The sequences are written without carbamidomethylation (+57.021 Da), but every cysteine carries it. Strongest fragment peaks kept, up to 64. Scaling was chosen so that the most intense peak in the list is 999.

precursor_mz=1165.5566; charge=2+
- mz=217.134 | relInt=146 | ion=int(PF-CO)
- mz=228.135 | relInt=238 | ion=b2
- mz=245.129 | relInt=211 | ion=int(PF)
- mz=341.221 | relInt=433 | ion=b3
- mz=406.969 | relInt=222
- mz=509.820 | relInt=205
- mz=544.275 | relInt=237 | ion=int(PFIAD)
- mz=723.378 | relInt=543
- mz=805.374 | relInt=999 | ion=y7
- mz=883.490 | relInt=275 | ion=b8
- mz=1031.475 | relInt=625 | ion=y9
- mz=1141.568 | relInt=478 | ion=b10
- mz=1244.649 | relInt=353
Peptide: VQILLSDNEEASPEPFIADNE
Probability: 90%
Other candidates: none
Modified residues: none
Matched intensity: 73%
Bond coverage: 6 of 20
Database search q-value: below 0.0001
Order not fixed by the main ion series: V1-Q2, L4-N8, A11-S12, P13-E14, P15-E21

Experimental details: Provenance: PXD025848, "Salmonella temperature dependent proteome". Taxonomy: Salmonella enterica subsp. enterica serovar Typhimurium str. 14028S. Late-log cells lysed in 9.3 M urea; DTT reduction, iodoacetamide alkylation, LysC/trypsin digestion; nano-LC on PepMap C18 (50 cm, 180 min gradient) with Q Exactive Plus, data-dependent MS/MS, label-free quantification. The sample: strain: 14028s (NCTC 12023); genotype: wild type; material: whole cell lysate; treatment: growth temperature 20 °C; medium: LB medium. Peptides were generated by digestion with trypsin.